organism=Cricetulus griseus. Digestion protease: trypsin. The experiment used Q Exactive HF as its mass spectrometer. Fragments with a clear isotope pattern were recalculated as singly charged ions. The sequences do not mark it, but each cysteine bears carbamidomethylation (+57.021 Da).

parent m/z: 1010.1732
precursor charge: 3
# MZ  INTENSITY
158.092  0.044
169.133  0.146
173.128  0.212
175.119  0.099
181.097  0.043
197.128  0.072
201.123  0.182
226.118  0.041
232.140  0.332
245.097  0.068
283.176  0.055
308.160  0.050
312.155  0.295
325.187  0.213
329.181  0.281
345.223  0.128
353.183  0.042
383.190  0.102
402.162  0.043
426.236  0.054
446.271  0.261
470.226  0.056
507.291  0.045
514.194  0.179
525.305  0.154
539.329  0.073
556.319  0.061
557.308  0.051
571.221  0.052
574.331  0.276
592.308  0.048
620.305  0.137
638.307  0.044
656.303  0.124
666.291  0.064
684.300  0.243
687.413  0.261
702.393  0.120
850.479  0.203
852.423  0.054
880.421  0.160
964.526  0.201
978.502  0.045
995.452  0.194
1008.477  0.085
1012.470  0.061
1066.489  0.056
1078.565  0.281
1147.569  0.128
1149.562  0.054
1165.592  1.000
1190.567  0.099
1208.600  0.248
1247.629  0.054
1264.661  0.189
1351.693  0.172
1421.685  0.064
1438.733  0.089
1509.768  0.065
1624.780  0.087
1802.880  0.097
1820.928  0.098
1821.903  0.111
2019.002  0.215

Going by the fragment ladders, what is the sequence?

The 3+ precursor ion, m/z 1010.1732, has neutral mass 3027.498 Da.

y ladder as read from the C-terminus, with water plus a proton (19.018) as the base:
y1 175.119: +156.101 = R
y2 232.140: +57.021 = G
y3 345.223: +113.083 = L/I
y4 446.271: +101.048 = T
y5 574.331: +128.060 = Q
y6 687.413: +113.082 = L/I
y7 850.479: +163.066 = Y
y8 964.526: +114.047 = N
y9 1078.565: +114.039 = N
y10 1165.592: +87.027 = S
y11 1264.661: +99.069 = V
y12 1351.693: +87.032 = S
y13 1438.733: +87.040 = S
y14 1509.768: +71.035 = A
y15 1624.780: +115.012 = D
Gap between the last y ion and the whole peptide (MH+): 1403.73 = an unresolved gap

Take a proton (1.007) as the start and read the b series from the N-terminus:
b2 201.123: +200.116 = possibly L/I + S, or T + V (order not shown)
b3 329.181: +128.058 = Q
b4 426.236: +97.055 = P
b5 525.305: +99.069 = V
b? 1208.600: +683.295 = an unresolved gap

Between the cleavages of b 1208.600 and y 1624.780, by the precursor mass: 196.13 = possibly P + V (order not shown)

Putting the steps together: <gap 200.116>QPV<gap 683.295><gap 196.13>DASSVSNNYLQTLGR. This is not a full sequence. L is written for L/I.

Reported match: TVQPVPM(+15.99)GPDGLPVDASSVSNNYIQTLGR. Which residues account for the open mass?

200.116 = TV (calculated 200.116)
683.295 = PM(+15.99)GPDGL (calculated 683.295)
196.13 = PV (calculated 196.121)
Its calculated mass is 3027.497 Da, and the precursor gives 3027.498.

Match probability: 0.98
Annotation: y1 +R = 175.119, y2 +G = 232.140, y3 +L = 345.223, y4 +T = 446.271, y5 +Q = 574.331, y6 +I = 687.413, y7 +Y = 850.479, y8 +N = 964.526, y9 +N = 1078.565, y10 +S = 1165.592, y11 +V = 1264.661, y12 +S = 1351.693, y13 +S = 1438.733, y14 +A = 1509.768, y15 +D = 1624.780, y17 +PV = 1820.928, b2 +TV = 201.123, b3 +Q = 329.181, b4 +P = 426.236, b5 +V = 525.305, b12 = 1208.600, y1-NH3 = 158.092, y5-H2O = 556.319, y5-NH3 = 557.308, y10-H2O = 1147.569, y11-NH3 = 1247.629, y13-NH3 = 1421.685, y17-H2O = 1802.880, b3-NH3 = 312.155, b5-H2O = 507.291, a2 = 173.128, int PV-CO = 169.133, int PV = 197.128, int QP = 226.118, int PM(+15.99) = 245.097, int VQP = 325.187, int PDGL = 383.190, int PVDAS = 470.226, int PM(+15.99)GPD = 514.194, int PM(+15.99)GPDG = 571.221